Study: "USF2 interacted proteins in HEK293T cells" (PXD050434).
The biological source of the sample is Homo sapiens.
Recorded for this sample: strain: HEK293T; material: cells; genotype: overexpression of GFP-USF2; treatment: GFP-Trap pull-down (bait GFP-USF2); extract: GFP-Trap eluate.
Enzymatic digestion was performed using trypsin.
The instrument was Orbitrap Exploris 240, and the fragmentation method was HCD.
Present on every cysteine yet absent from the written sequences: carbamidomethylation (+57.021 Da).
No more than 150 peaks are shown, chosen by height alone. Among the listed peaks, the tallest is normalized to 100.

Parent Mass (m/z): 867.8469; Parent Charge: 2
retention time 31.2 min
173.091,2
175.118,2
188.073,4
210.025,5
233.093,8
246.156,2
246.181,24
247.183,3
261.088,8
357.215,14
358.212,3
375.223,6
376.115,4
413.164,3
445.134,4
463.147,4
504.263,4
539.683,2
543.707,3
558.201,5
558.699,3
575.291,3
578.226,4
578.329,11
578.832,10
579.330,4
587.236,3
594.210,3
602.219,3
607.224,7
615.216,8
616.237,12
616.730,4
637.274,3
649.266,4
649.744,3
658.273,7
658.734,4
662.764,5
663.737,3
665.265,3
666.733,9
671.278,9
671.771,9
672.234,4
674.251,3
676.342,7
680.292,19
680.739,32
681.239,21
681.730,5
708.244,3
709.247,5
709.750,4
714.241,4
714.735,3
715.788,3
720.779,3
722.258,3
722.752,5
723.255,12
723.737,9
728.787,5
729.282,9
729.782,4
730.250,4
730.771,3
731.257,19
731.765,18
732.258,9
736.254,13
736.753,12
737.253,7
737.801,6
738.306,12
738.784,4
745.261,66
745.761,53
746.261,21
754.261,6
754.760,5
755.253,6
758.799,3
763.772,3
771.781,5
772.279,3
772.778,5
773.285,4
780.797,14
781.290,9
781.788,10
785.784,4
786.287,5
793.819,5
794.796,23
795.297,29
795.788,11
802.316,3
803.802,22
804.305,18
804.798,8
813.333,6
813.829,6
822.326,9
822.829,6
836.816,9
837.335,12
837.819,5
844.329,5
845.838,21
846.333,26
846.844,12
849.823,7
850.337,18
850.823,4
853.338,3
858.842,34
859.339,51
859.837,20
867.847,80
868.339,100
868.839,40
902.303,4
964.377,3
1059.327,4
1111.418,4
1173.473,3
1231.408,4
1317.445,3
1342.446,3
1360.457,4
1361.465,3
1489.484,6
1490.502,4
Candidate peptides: {"MEDSVGCLETAEEVK + a calcium ion in place of two protons (+37.947 Da) (site open)": "90%"}
Protein: Myosin-9 (MYH9, P35579); Location: 1373-1387; Species: Homo sapiens; Measured neutral mass: 1733.679 Da
Peak annotations: 233.093 a2+, 246.181 y2+, 247.183 y2+ M+1, 261.088 b2+, 357.215 y3-H2O+, 375.223 y3+, 376.115 b3+, 413.164 y7-H2O++, 445.134 b4-H2O+, 463.147 b4+, 504.263 y4+, 575.291 y5+, 578.226 y10-H2O++, 587.236 y10++, 671.278 y12-H2O++, 671.771 y12-NH3++, 676.342 y6+, 680.292 y12++, 728.787 y13-H2O++, 729.282 y13-NH3++, 729.782 y13-NH3++ M+1, 737.801 y13++, 793.819 y14-NH3++, 802.316 y14++, 858.842 parent-H2O++, 859.339 parent-NH3++, 859.837 parent-NH3++ M+1, 867.847 parent++, 1059.327 b9+, 1173.473 y10+, 1231.408 b11+, 1342.446 b12-H2O+, 1360.457 b12+, 1361.465 b12+ M+1, 1489.484 b13+